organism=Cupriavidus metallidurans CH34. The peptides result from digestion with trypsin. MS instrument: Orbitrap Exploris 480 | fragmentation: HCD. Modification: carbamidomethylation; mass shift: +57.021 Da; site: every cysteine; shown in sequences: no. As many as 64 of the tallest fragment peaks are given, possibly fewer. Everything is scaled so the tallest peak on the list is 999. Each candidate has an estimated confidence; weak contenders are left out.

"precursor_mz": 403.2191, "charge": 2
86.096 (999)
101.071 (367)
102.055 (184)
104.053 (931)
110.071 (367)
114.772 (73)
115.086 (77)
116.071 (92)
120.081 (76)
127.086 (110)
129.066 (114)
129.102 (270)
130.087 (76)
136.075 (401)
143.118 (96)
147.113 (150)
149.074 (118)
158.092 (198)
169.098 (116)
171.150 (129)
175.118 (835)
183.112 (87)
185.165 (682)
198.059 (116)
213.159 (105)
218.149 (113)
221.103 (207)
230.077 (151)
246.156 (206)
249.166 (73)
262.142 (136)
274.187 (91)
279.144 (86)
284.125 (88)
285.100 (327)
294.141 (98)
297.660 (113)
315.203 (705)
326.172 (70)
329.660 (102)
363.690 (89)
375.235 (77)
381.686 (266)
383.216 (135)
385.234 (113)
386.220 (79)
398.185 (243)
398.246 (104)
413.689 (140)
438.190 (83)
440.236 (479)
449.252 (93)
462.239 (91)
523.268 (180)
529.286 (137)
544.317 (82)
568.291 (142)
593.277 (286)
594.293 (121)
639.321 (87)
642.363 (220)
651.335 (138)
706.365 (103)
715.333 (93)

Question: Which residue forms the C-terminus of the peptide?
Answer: Lysine, symbol K.

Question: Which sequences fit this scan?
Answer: VLMM(ox)PAK (prob. 0.95); VLM(ox)MPAK (prob. 0.05)
Positional isomers that this scan does not fully resolve.

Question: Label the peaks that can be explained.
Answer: 86.10 Imm-L/I | 104.05 Imm-M | 129.10 y1-H2O | 130.09 y1-NH3 | 147.11 y1 | 185.17 a2 | 213.16 b2 | 218.15 y2 | 315.20 y3 | 462.24 y4 | 593.28 y5 | 642.36 y6-CH4SO | 706.37 y6
Probably mixed in: M(ox)HILGAMQGAM(ox)GHAR, charge 4, m/z 403.94; its peaks: 175.12 y1 | 246.16 y2 | 285.10 b2 | 383.22 y3 | 398.19 b3 | 440.24 y4 | 568.29 b5 | 715.33 y7